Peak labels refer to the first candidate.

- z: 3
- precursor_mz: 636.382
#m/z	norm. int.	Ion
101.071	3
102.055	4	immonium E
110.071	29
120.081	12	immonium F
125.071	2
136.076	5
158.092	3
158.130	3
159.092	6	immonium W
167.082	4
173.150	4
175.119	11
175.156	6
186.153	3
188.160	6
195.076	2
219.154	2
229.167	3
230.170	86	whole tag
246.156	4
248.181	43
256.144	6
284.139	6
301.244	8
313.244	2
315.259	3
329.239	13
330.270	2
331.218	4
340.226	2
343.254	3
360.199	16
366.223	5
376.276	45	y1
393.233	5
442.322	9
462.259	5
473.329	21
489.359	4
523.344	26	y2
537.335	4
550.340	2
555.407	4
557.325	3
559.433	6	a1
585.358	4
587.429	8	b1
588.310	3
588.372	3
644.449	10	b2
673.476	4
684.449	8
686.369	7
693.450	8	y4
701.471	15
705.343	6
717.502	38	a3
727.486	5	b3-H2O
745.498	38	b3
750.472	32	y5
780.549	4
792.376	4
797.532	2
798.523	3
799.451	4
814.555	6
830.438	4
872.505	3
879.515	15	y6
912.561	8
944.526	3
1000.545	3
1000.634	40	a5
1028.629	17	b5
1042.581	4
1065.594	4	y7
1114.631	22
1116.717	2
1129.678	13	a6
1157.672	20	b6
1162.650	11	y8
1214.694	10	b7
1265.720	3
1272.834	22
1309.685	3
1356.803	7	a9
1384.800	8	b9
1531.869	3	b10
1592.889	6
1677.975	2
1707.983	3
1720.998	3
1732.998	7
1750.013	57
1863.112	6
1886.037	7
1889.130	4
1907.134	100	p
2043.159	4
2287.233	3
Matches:
#1 [TMT6plex]-K[TMT6plex]GTPWEGGLFK[TMT6plex], 0.99
Mods: a TMT 6/10/11-plex tag on the N-terminus, a TMT 6/10/11-plex tag on K1 and a TMT 6/10/11-plex tag on K11; Formula: C82[13C]12H146N17[15N]3O21; Share of listed intensity explained: 53%; Bonds covered: 9 of 10; Protein match: SUMO-conjugating enzyme UBC9 (UBE2I, P63279); Neutral mass: 1906.124 Da

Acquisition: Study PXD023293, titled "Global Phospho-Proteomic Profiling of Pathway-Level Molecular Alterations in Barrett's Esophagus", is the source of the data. Organism(s): Homo sapiens. Sample details: material: esophageal biopsy; multiplexed: Barrett's esophagus, paired adjacent normal and non-Barrett's control biopsies. The proteins underwent trypsin digestion. The mass spectrometer used for acquisition was Q Exactive HF-X. These are deconvoluted peaks, so an ion of higher charge, the precursor included, can appear at its 1+ m/z.